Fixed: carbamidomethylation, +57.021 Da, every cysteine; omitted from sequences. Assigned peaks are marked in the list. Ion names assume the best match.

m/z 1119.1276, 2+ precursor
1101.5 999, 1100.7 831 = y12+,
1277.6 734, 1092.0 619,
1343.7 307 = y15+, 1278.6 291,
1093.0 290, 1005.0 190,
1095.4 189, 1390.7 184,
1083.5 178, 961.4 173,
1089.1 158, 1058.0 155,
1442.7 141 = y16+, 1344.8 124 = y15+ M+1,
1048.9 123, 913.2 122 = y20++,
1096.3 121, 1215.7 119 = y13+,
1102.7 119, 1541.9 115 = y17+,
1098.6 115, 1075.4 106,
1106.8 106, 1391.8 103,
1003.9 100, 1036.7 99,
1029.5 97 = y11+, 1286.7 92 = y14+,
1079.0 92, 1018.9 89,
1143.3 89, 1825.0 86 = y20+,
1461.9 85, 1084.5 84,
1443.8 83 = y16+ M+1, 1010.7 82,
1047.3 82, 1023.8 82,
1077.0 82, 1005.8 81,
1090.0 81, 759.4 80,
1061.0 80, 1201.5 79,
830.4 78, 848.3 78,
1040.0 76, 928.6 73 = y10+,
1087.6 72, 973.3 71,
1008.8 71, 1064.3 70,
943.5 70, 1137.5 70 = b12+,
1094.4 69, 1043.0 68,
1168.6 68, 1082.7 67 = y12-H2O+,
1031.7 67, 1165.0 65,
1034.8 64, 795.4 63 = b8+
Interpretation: LVAEPSVVVGADATATAALAALAR
Confidence: 0.90
Runners-up: n/a
Mods: none
Chemical formula: C98H169N27O32
Matched intensity: 25%
Bonds covered: 9 of 23
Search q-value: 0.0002
From protein: Uncharacterized protein (CHLRE_10g423800v5, A8ICD8)
Residues: 534-557
Organism: Chlamydomonas reinhardtii

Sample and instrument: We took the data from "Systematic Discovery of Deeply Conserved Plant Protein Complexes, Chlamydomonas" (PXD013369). This one is from Chlamydomonas reinhardtii. The sample: run type: fraction series; strain: UTEX 2337 (cell wall-less); material: whole cells; extract: nuclear extract (CelLytic PN kit); method: size exclusion fractionation (BioSep-SEC-s4000), Orbitrap Fusion; fraction: 14. Proteolysis: trypsin. The fragment scans are low resolution (about ±0.5 m/z).